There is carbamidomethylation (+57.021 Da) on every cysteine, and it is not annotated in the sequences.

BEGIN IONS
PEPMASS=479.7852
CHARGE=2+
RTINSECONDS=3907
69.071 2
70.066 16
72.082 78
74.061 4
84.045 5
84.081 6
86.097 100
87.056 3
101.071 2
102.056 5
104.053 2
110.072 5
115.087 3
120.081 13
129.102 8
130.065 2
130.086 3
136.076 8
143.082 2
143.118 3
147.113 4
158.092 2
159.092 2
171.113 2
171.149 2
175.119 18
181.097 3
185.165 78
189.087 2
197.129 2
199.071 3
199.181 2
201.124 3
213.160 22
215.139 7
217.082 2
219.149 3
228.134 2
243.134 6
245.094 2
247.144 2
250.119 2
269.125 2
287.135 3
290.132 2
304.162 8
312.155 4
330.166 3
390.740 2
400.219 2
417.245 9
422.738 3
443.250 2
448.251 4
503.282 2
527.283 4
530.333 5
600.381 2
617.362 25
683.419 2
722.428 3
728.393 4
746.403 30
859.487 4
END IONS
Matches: {"VLESLIER": "fairly high"}
Mods: none; Calculated mass: 957.5495 Da; Backbone bonds with an ion: 7 of 7; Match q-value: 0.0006; Observed mass: 957.556 Da; Residues the ladder does not order: none
Peak labels:
72.082  imm(V)
84.045  imm(E-H2O)
86.097  imm(L/I)
102.056  imm(E)
158.092  y_1-NH3
175.119  y_1
185.165  a_2
189.087  internal-ES-CO
199.071  internal-ES-H2O
201.124  internal-SL
213.160  b_2
215.139  internal-LE-CO
217.082  internal-ES
243.134  internal-LE
287.135  y_2-NH3
304.162  y_2
312.155  internal-LES-H2O
330.166  internal-LES
400.219  y_3-NH3
417.245  y_3
443.250  internal-LESL
530.333  y_4
617.362  y_5
728.393  y_6-H2O
746.403  y_6
859.487  y_7

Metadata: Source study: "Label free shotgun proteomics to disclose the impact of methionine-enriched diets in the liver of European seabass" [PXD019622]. The sample comes from Dicentrarchus labrax. The sample: material: liver; time: 85 days of feeding. Enzymatic digestion was performed using trypsin. The mass spectrometer used for acquisition was Q Exactive.